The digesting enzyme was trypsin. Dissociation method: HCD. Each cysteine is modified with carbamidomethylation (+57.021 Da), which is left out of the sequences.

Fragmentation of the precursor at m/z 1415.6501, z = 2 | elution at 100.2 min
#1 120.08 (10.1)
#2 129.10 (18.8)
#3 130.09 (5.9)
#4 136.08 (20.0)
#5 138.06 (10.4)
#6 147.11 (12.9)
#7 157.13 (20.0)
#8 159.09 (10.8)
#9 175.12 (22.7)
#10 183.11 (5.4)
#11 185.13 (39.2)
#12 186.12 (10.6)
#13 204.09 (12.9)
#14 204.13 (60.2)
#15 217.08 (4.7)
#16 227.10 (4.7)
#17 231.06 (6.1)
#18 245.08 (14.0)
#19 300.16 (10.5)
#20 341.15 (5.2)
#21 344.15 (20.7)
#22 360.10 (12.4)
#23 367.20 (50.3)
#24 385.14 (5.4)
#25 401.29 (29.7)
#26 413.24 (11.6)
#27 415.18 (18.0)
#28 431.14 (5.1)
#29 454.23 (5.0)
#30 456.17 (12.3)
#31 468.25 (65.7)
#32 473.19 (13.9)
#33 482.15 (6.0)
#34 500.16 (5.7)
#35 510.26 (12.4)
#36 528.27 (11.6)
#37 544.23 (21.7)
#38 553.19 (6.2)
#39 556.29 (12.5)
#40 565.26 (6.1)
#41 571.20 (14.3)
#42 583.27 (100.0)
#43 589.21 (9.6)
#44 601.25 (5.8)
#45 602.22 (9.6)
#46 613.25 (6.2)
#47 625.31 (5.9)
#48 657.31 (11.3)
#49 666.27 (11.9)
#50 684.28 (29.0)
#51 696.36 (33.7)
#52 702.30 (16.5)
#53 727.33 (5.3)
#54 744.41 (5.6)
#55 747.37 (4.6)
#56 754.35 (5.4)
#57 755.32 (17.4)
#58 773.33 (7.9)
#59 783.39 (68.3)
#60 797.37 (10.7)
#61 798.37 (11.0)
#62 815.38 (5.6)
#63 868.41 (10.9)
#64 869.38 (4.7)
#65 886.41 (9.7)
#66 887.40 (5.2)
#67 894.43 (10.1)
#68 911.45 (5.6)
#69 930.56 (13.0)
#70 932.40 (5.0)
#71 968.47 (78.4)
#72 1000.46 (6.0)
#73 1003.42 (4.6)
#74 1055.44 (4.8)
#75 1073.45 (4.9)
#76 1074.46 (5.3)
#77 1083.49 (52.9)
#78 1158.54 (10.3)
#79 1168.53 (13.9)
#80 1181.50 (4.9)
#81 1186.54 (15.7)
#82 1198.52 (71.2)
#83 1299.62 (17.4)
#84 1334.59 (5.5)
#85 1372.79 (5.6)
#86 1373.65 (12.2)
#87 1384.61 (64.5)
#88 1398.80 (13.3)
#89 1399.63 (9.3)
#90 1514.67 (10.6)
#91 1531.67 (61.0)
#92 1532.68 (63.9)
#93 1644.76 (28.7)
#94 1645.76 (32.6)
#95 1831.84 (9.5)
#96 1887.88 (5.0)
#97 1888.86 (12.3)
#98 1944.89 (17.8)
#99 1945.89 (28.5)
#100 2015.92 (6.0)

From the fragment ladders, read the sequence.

From precursor m/z 1415.6501 and charge 2+, the neutral mass comes to 2829.286 Da.

y series, read from the C-terminus, beginning at water plus a proton (19.018):
y1 147.11: +128.09 = K
y2 204.13: +57.02 = G
y3 367.20: +163.07 = Y
y4 468.25: +101.05 = T
y5 583.27: +115.02 = D
y6 696.36: +113.09 = L/I
y7 783.39: +87.03 = S
y8 911.45: +128.06 = Q
y9 968.47: +57.02 = G
y10 1083.49: +115.02 = D
y11 1198.52: +115.03 = D
y12 1384.61: +186.09 = W
y13 1531.67: +147.06 = F
y14 1644.76: +113.09 = L/I
y 1944.89: +300.13 = a gap consistent with H + Y, or N + W
y 2015.92: +71.03 = A
MH+ minus the last y ion: 814.37 = residues left unassigned

For the b series, read from the N-terminus and start from a proton (1.007):
b2 185.13: +184.12 = a gap consistent with A + L/I
b4 413.24: +228.11 = a gap consistent with D + L/I, or E + V, or M + P
b5 528.27: +115.03 = D
b6 657.31: +129.04 = E
b8 815.38: +158.07 = a gap consistent with A + S, or G + T
b9 886.41: +71.03 = A
b 1000.46: +114.05 = possibly N, or G + G
b 1186.54: +186.08 = W
b 1299.62: +113.08 = L/I

Result: [184.12][228.11]DE[158.07]A[114.05]WLFWDDGQSLDTYGK, incomplete where a mass is shown. L is written for L/I.

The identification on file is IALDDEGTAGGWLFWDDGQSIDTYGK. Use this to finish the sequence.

184.12 Da is IA, whose residues add up to 184.121.
228.11 Da is LD, whose residues add up to 228.111.
158.07 Da is GT, whose residues add up to 158.069.
114.05 Da is GG, whose residues add up to 114.043.
Whole peptide: calculated 2829.277 Da, measured 2829.286.

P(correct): 0.99
Assigned peaks:
m/z 583.27: y5
m/z 968.47: y9
m/z 1198.52: y11
m/z 783.39: y7
m/z 468.25: y4
m/z 1384.61: y12
m/z 1532.68: y13 isotope
m/z 1531.67: y13
m/z 204.13: y2
m/z 1083.49: y10
m/z 367.20: y3
m/z 185.13: b2
m/z 696.36: y6
m/z 1645.76: y14 isotope
m/z 1644.76: y14
m/z 1945.89: y17 isotope
m/z 344.15: int(LDD)
m/z 136.08: imm(Y)
m/z 157.13: a2
m/z 129.10: y1-H2O
m/z 415.18: int(ALDD)
m/z 1944.89: y17
m/z 1299.62: b13
m/z 1186.54: b12
m/z 245.08: int(DE)
m/z 1168.53: b12-H2O
m/z 473.19: int(LDDE)
m/z 147.11: y1
m/z 360.10: int(DDE)
m/z 510.26: b5-H2O
m/z 413.24: b4
m/z 528.27: b5
m/z 657.31: b6
m/z 798.37: b8-H2O isotope
m/z 868.41: b9-H2O
m/z 159.09: imm(W)
m/z 797.37: b8-H2O
m/z 186.12: y2-H2O
m/z 300.16: int(ALD)
m/z 1158.54: a12
m/z 120.08: imm(F)
m/z 894.43: y8-NH3
m/z 886.41: b9
m/z 231.06: int(DD)
m/z 565.26: y5-H2O
m/z 2015.92: y18
m/z 1000.46: b11
m/z 130.09: y1-NH3
m/z 815.38: b8
m/z 911.45: y8
m/z 1181.50: y11-NH3
m/z 217.08: int(DT)